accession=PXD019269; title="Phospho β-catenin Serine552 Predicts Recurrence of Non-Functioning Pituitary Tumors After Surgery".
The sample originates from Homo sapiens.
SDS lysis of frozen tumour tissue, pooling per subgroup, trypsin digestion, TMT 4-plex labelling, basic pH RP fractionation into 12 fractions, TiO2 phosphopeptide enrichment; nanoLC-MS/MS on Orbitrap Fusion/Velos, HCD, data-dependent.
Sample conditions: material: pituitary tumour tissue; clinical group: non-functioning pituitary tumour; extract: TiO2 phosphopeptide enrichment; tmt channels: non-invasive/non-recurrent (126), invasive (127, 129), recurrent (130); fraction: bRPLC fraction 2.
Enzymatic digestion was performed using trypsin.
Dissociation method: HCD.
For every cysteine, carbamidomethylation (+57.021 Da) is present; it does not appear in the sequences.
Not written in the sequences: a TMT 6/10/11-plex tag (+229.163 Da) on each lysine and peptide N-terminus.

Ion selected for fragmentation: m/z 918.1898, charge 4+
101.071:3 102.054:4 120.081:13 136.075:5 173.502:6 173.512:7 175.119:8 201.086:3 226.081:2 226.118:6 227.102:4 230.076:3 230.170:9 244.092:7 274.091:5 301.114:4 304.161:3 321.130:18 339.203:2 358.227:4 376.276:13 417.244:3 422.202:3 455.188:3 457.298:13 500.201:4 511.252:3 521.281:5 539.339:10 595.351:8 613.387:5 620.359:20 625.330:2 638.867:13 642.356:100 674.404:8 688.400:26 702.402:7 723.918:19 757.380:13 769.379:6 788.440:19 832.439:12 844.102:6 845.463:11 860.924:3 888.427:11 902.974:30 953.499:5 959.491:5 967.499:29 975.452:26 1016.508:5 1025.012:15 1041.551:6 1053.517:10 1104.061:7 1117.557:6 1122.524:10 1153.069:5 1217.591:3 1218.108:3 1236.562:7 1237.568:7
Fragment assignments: 175.119 y1 | 304.161 y2 | 417.244 y3 | 642.356 y5 | 757.380 y6 | 888.427 y7 | 975.452 y8 | 1122.524 y9 | 1236.562 y10 | 358.227 b2 | 457.298 b3 | 620.359 b4 | 832.439 b6 | 595.351 b7++ | 638.867 b8++ | 688.400 b9++ | 723.918 b10++ | 788.440 b11++ | 845.463 b12++ | 902.974 b13++ | 967.499 b14++ | 1025.012 b15++ | 1053.517 b16++ | 1117.557 b17++ | 1153.069 b18++ | 1217.591 b19++ | 625.330 y5-NH3 | 1016.508 b15-NH3++ | 201.086 int. AE | 226.081 int. EN-H2O | 226.118 int. PQ | 230.076 int. ND | 244.092 int. EN | 301.114 int. N[Deamidated]GQ | 339.203 int. PQL | 101.071 imm Q | 102.054 imm E | 120.081 imm F | 136.075 imm Y | 230.170 intact tag | 1237.568 y10 isotope
Leading candidate: AGVYPDKSVAENDEN[Deamidated]GQAENFSMDPQLER (firm)
Mods: deamidation on N15
Calculated mass: 3668.7306 Da
Explained intensity: 78%
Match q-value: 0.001
Taxon: Homo sapiens
Precursor neutral mass: 3668.730 Da
Order taken from the database: A1-G2, P5-D6, P25-Q26